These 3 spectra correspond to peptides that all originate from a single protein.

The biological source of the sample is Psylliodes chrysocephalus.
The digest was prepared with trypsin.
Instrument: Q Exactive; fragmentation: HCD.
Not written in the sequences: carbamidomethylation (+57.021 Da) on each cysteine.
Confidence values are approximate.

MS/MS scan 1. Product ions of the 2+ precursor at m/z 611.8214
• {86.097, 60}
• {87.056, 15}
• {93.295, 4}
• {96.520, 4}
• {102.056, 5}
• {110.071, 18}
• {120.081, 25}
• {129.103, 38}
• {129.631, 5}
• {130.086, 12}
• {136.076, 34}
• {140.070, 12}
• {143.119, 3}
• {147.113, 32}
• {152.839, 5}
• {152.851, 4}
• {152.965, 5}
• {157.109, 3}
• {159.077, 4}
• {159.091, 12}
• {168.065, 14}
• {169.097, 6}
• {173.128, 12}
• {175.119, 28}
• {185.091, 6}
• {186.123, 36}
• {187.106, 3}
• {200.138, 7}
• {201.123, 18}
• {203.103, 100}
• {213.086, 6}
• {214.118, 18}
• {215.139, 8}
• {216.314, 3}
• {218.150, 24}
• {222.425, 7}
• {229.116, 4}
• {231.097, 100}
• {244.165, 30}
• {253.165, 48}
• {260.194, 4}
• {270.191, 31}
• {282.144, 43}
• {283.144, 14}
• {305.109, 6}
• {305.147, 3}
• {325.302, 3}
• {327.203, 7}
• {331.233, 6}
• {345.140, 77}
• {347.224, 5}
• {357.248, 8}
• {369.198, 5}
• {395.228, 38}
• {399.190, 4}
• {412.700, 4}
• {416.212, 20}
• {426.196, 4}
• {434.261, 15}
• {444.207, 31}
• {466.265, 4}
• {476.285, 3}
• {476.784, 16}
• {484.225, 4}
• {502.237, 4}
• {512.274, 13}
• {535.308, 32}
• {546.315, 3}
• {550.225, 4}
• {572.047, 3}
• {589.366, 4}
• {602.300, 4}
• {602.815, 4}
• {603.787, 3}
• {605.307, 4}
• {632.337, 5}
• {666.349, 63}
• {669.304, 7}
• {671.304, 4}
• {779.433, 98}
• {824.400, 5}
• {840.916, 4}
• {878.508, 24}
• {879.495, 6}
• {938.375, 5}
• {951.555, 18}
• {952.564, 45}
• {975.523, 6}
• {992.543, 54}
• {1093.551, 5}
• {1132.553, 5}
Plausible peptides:
* TENVIMTSSIK (0.99)
Peak annotations: y1 147.113; y2 260.194; y3 347.224; y4 434.261; y5 535.308; y6 666.349; y7 779.433; y8 878.508; y9 992.543; b2 231.097; b3 345.140; b4 444.207; y1-H2O 129.103; y1-NH3 130.086; y9-NH3 975.523; b2-H2O 213.086; b4-H2O 426.196; b6-NH3 671.304; a2 203.103; a4 416.212; precursor-H2O 2+ 602.815; internal SI-CO 173.128; internal NV-CO 186.123; internal SI 201.123; internal NV 214.118; internal NVI 327.203; imm(L/I) 86.097; imm(N) 87.056; imm(E) 102.056

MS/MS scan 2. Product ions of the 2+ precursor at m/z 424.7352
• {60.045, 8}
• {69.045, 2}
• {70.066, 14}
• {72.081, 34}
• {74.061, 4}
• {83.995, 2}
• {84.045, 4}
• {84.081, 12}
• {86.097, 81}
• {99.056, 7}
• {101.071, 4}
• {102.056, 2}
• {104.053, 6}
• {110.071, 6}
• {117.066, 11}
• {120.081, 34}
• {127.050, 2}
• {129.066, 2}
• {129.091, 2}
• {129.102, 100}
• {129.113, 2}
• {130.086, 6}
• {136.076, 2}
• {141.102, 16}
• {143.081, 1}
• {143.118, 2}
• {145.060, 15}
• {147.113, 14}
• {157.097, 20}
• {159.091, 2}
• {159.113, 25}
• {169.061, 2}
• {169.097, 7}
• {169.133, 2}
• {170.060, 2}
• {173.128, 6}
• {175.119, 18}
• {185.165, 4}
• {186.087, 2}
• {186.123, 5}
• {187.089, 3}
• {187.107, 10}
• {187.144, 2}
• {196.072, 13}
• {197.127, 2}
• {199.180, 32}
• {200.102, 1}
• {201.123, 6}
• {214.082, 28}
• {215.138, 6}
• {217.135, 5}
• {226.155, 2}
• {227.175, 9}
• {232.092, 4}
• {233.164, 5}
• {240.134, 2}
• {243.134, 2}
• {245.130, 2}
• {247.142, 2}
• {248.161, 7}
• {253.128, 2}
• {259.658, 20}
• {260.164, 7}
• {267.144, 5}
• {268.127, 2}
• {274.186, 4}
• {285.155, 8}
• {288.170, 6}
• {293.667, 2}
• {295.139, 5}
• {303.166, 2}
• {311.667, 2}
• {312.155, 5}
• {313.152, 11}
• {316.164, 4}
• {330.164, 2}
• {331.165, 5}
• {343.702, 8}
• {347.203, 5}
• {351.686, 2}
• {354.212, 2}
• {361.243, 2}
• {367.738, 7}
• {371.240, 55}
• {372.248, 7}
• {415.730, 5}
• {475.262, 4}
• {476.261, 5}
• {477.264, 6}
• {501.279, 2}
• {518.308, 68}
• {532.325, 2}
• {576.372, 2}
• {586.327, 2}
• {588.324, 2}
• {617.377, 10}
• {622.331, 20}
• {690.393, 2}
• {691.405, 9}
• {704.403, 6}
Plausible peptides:
* GSSVFPVR (0.99)
Peak annotations: y1 175.119; y2 274.186; y3 371.240; y4 518.308; y4 2+ 259.658; y5 617.377; y6 704.403; b2 145.060; b3 232.092; b4 331.165; y3-NH3 354.212; y4-NH3 501.279; y6-H2O 2+ 343.702; b2-H2O 127.050; b3-H2O 214.082; b4-H2O 313.152; a2 117.066; a4 303.166; precursor-H2O 2+ 415.730; imm(S) 60.045; imm(P) 70.066; imm(V) 72.081; imm(F) 120.081; imm(R) 129.113

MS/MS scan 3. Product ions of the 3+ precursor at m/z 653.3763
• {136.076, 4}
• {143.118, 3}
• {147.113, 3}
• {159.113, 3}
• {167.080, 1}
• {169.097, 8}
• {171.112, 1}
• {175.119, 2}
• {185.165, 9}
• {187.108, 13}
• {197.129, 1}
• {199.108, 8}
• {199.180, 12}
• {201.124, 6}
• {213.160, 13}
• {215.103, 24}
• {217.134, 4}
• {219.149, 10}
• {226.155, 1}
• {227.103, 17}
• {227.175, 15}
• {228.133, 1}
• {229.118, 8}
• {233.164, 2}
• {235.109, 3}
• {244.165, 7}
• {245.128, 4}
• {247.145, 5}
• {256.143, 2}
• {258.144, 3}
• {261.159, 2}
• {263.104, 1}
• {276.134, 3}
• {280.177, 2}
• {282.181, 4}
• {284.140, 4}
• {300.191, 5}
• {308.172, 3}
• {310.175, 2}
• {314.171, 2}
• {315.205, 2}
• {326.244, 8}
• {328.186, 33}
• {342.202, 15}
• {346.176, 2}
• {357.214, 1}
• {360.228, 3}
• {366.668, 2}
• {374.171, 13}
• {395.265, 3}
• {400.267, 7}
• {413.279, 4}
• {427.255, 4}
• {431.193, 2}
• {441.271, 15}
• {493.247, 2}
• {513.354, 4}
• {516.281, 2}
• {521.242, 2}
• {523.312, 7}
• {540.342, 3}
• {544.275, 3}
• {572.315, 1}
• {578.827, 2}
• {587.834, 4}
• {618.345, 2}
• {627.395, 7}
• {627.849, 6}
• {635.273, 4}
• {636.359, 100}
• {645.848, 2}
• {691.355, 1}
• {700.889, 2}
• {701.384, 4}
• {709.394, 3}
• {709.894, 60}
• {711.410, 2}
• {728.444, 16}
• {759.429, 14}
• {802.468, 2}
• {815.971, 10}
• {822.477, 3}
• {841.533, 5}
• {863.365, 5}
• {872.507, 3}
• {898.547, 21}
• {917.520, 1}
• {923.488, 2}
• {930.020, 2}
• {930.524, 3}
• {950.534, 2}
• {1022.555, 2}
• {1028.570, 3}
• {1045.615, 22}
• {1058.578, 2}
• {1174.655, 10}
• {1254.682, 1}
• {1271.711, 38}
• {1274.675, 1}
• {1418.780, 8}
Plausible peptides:
* VDILVFPEFGLTNIRPK (0.99)
Peak annotations: y1 147.113; y2 244.165; y3 400.267; y4 513.354; y5 627.395; y6 728.444; y7 841.533; y8 898.547; y9 1045.615; y9 2+ 523.312; y10 1174.655; y10 2+ 587.834; y11 1271.711; y11 2+ 636.359; y12 1418.780; y12 2+ 709.894; y13 2+ 759.429; y14 2+ 815.971; y15 2+ 872.507; y16 2+ 930.020; b2 215.103; b3 328.186; b4 441.271; b5 540.342; y2-H2O 226.155; y6-NH3 711.410; y10-H2O 2+ 578.827; y11-NH3 1254.682; y11-NH3 2+ 627.849; y12-H2O 2+ 700.889; y12-NH3 2+ 701.384; b3-H2O 310.175; a2 187.108; a3 300.191; a4 413.279; internal GL-CO 143.118; internal GL 171.112; internal LV-CO 185.165; internal PE-CO 199.108; internal IL-CO 199.180; internal DI-CO 201.124; internal LV 213.160; internal FP-CO 217.134; internal VF-CO 219.149; internal PE 227.103; internal IL 227.175; internal NI 228.133; internal DI 229.118; internal FP 245.128; internal VF 247.145; internal ILV 326.244; internal DIL 342.202; internal LVF 360.228; internal FPE 374.171; internal PEFG 431.193; internal FPEF 521.242; internal PEFGL 544.275; y16 2+ iso1 930.524

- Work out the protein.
  CN hydrolase domain-containing protein (PSYICH_LOCUS14671, A0A9P0D7Q9).

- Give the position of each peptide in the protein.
  VDILVFPEFGLTNIRPK (61-77), TENVIMTSSIK (203-213), GSSVFPVR (292-299).

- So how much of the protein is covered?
  7% (36 of 514 residues).